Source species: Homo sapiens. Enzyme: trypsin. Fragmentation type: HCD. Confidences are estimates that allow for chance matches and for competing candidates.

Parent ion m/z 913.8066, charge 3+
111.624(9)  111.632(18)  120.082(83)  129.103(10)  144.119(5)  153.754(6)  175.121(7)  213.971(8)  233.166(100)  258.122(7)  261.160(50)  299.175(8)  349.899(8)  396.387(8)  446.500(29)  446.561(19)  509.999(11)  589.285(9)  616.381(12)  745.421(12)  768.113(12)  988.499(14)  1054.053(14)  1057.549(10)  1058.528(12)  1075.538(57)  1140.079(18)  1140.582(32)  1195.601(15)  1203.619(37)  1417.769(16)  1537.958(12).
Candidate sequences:
* FLAQGDTFAQLETLKSENEQTLVR at M+1	85%
PTMs: none | Share of listed intensity explained: 72% | Protein's organism: Homo sapiens | Measured neutral mass: 2738.398 Da (M+1 peak)
What each peak is:
- y1 +R, 175.121
- y5, 616.381
- y6 +E, 745.421
- y8 +EN, 988.499
- y9 +S, 1075.538
- y10 +K, 1203.619
- y12 +TL, 1417.769
- y18++, 1054.053
- y20++ +GD, 1140.079
- b2 +FL, 261.160
- y9-NH3, 1058.528
- y21-NH3++, 1195.601
- a2, 233.166
- Imm-F, 120.082
- y20++ isotope, 1140.582